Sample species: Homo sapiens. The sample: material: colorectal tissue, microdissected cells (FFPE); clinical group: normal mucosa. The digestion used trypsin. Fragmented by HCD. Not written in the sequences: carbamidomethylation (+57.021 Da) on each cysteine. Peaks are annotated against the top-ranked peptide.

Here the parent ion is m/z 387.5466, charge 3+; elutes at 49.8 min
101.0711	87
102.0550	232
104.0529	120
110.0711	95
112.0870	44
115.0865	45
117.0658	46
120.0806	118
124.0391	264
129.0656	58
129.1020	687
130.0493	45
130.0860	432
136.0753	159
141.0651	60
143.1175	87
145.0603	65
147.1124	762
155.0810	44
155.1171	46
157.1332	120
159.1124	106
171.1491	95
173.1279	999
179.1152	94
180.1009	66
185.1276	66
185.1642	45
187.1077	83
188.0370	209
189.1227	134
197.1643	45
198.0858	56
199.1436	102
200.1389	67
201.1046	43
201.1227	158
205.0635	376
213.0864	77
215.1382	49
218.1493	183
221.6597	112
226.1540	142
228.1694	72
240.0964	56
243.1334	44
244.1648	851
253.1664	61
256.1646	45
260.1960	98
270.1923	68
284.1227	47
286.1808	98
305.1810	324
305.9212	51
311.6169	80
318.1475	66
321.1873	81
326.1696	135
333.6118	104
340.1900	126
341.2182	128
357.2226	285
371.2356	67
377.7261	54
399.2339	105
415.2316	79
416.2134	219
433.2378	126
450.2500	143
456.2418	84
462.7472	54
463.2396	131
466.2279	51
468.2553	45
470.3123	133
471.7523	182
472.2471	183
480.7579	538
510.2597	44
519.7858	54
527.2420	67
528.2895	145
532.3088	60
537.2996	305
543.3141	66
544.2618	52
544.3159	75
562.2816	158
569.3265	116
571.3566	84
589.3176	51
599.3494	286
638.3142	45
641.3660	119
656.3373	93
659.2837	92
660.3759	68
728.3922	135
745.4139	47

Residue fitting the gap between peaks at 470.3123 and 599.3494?
Spacing 129.0371 -> glutamate (E), residue mass 129.0426.

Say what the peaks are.
147.1124 → y1 +K
218.1493 → y2 +A
305.1810 → y3 +S
433.2378 → y4 +Q
562.2816 → y5 +E
480.7579 → y8²⁺ +RLE
537.2996 → y9²⁺ +L
201.1227 → b2 +SL
357.2226 → b3 +R
179.1152 → b3²⁺
470.3123 → b4 +L
599.3494 → b5 +E
728.3922 → b6 +E
472.2471 → b8²⁺ +QS
129.1020 → y1-H2O
130.0860 → y1-NH3
200.1389 → y2-H2O
415.2316 → y4-H2O
416.2134 → y4-NH3
471.7523 → y8-H2O²⁺
528.2895 → y9-H2O²⁺
463.2396 → b8-H2O²⁺
173.1279 → a2
571.3566 → a5
215.1382 → int. LE-CO
243.1334 → int. LE
270.1923 → int. LR
399.2339 → int. RLE
101.0711 → immonium Q
102.0550 → immonium E
112.0870 → immonium R-NH3

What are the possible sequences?
SLRLEEQSAK (prob. 0.99)

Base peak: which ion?
The peak at m/z 173.1279 comes from a2, that is, the first 2 residues (SL), charge 1+, minus CO.

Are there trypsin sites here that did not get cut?
Missed cleavages: 1; C-terminal to R3.

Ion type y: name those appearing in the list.
y1, y2, y3, y4, y5, y8 and y9.

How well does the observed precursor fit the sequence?
Taking 387.5472 as the calculated m/z, the error equals -1.5 ppm.